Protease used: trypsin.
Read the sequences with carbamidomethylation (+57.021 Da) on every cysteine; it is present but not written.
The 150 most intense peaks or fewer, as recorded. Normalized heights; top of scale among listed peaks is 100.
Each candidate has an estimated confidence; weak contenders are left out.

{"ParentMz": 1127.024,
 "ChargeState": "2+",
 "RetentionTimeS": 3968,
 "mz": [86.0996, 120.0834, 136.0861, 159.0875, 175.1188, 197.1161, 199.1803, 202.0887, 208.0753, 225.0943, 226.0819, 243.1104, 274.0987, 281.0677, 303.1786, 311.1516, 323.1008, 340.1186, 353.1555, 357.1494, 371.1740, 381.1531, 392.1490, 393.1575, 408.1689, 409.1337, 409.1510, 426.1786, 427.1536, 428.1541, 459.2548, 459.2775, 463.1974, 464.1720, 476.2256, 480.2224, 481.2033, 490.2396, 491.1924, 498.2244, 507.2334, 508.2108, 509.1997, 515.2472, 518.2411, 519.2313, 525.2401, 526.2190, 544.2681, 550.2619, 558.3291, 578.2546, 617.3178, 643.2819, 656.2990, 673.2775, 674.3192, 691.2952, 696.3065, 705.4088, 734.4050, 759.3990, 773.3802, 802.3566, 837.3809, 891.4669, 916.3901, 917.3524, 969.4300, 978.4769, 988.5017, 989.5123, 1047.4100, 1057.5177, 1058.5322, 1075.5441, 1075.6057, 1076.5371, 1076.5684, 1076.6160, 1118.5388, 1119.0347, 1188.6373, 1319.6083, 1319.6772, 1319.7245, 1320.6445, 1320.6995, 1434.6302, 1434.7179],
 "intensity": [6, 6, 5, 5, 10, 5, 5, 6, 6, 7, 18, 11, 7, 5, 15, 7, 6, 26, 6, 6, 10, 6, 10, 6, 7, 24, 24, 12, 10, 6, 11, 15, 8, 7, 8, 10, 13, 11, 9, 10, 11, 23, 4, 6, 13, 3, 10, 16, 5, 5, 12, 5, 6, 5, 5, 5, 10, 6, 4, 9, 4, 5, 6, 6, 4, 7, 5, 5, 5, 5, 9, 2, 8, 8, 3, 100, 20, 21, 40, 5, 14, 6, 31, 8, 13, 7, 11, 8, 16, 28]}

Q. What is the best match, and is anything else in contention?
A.
#1 QNNSVFEDMIPSWFVGVAGR (confidence 0.99)

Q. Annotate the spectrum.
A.
- 1075.5441: y10
- 1188.6373: y11
- 1434.7179: y13
- 340.1186: b3-NH3
- 226.0819: b2-NH3
- 526.2190: b5-NH3
- 303.1786: y3
- 1118.5388: precursor-NH3^2+
- 518.2411: int. PSWF
- 1319.6772: y12
- 558.3291: y6
- 426.1786: b4-H2O
- 243.1104: b2
- 490.2396: int. WFVG
- 175.1188: y1
- 427.1536: b4-NH3
- 525.2401: b5-H2O
- 705.4088: y7
- 1047.4100: b9-H2O
- 891.4669: y8
- 225.0943: b2-H2O
- 357.1494: b3
- 428.1541: b4-NH3 isotope
- 773.3802: y14-H2O^2+
- 1119.0347: precursor-NH3^2+ isotope
- 120.0834: immonium F
- 917.3524: b8-NH3
- 916.3901: b8-H2O

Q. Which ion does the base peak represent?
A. m/z 1075.5441 represents y10, namely the last 10 residues (PSWFVGVAGR), charge 1+.

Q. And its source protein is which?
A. Lipase (AA977_06590, A0A1A9HG68, Helicobacter pylori), residues 370 to 389; the same sequence is also encoded elsewhere (other genes: 34).

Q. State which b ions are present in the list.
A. b2 and b3.